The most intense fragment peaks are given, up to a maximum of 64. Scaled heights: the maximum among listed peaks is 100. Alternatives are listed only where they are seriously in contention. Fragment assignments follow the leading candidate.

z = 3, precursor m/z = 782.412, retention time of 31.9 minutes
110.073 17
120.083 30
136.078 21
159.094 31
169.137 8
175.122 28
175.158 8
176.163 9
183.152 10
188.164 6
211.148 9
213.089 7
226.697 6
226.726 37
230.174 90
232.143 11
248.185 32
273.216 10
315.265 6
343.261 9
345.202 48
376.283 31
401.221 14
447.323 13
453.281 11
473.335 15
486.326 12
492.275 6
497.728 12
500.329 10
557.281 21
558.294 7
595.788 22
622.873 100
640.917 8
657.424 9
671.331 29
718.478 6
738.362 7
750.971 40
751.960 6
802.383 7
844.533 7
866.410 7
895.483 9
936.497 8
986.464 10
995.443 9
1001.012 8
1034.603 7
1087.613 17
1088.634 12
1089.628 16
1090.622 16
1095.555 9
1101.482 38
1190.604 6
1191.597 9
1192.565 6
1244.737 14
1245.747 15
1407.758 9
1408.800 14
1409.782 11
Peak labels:
175.122 → y1 +R
401.221 → y3 +PE
453.281 → y5^2 +FK(tmt)
1034.603 → y6 +E
1244.737 → y8 +PL
622.873 → y8^2
1001.012 → y14^2
345.202 → b1 +(tmt)-D
557.281 → b3 +PD
671.331 → b4 +N
986.464 → b6 +WE
1101.482 → b7 +D
844.533 → internal PLEFK(tmt)
120.083 → Imm-F
159.094 → Imm-W
230.174 → cleaved tag
558.294 → b3 M+1
1245.747 → y8 M+1
Match: (tmt)-DPDNWEDPLEFK(tmt)PER
Probability correct: 0.99
Next best: -
Elemental formula: C100[13C]8H159N23[15N]2O33
Backbone bonds with an ion: 9 of 14
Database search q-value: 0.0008
Neutral mass: 2344.214 Da
Residues whose order the peaks leave open: P2-D3, W5-E6, P8-L9, F11-K12, P13-E14

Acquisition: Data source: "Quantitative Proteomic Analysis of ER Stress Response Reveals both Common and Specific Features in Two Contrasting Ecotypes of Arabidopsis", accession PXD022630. Organism of origin: Arabidopsis thaliana. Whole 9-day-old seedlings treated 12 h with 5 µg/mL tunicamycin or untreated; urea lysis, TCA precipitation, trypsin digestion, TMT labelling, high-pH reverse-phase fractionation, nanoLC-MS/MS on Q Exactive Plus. The sample: material: whole seedlings. Cleavage enzyme: trypsin. Precursors were fragmented using HCD.